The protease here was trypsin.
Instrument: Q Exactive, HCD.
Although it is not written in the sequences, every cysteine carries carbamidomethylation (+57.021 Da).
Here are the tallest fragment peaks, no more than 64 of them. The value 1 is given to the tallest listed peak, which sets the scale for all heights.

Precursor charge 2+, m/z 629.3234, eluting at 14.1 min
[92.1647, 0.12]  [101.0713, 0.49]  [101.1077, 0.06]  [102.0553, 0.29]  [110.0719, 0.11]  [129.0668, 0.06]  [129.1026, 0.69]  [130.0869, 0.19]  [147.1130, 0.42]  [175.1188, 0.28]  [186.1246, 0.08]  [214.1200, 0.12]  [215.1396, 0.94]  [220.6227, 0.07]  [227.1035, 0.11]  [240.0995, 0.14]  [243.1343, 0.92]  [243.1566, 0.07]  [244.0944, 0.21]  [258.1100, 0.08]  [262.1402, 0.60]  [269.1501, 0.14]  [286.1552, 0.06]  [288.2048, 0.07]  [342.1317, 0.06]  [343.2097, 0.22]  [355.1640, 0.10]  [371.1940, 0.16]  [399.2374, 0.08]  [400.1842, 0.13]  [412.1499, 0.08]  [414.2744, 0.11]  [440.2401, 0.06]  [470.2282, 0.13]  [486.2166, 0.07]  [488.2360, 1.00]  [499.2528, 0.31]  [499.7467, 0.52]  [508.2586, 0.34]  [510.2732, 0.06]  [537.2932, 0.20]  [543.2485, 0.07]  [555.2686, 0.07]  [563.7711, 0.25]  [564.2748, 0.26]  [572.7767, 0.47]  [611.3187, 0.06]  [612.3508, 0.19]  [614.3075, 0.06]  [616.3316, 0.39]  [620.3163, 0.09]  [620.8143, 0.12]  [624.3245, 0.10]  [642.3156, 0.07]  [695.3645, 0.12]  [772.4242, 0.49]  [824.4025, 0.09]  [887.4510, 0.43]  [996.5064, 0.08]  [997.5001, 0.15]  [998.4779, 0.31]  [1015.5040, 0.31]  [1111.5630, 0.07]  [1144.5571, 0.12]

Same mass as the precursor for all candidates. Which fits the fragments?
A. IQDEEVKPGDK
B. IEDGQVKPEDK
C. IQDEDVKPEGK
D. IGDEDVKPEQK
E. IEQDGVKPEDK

E: IEQDGVKPEDK.

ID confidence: secure, 99%
Assigned peaks:
101.0713 Q immonium
101.1077 K immonium
102.0553 E immonium
129.1026 y1-H2O
130.0869 y1-NH3
147.1130 y1
215.1396 a2
227.1035 int PE
240.0995 int EQ-H2O
243.1343 b2
244.0944 int QD
258.1100 int EQ
262.1402 y2
342.1317 int PED
371.1940 b3
400.1842 int QDGV
470.2282 y4-H2O
486.2166 b4
488.2360 y4
499.2528 y9-H2O++
499.7467 y9-NH3++
508.2586 y9++
543.2485 b5
563.7711 y10-H2O++
564.2748 y10-NH3++
572.7767 y10++
616.3316 y5
620.3163 precursor-H2O++
620.8143 precursor-NH3++
642.3156 b6
772.4242 y7
887.4510 y8
996.5064 b9
997.5001 y9-H2O
998.4779 y9-NH3
1015.5040 y9
1144.5571 y10